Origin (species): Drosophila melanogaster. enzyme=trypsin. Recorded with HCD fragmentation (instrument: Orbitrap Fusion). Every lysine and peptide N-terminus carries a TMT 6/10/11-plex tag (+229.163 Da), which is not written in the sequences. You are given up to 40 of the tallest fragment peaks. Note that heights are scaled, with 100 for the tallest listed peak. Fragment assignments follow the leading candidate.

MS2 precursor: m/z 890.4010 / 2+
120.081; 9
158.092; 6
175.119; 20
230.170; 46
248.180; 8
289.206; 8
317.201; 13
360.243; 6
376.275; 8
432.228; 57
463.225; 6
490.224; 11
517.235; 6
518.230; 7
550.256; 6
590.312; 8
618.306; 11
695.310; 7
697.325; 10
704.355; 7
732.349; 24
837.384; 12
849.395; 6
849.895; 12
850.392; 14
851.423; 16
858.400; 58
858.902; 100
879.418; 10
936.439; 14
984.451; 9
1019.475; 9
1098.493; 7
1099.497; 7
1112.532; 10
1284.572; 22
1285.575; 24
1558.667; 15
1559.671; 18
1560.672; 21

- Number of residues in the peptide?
  It has 13 residues.

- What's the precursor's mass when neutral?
  Using (m/z − 1.00728) × 2, the mass is 1778.787 Da.

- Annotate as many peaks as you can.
  y1 +R	175.119
y4 +NSS	463.225
y5 +S	550.256
y6 +F	697.325
b1 +S	317.201
b2 +D	432.228
b3 +W	618.306
b4 +N	732.349
b5 +F	879.418
b6 +G	936.439
y1-NH3	158.092
y8-CH4SO	837.384
y9-CH4SO	984.451
y10-CH4SO	1098.493
y11-CH4SO	1284.572
b7-CH4SO	1019.475
a1	289.206
a3	590.312
a4	704.355
a5	851.423
prec-CH4SO²⁺	858.400
imm. F	120.081
tag ion	230.170
prec-CH4SO²⁺ isotope	858.902
y10-CH4SO isotope	1099.497
y11-CH4SO isotope	1285.575

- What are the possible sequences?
  SDWNFGM[Oxidation]FSNSSR
Estimated probability: 99%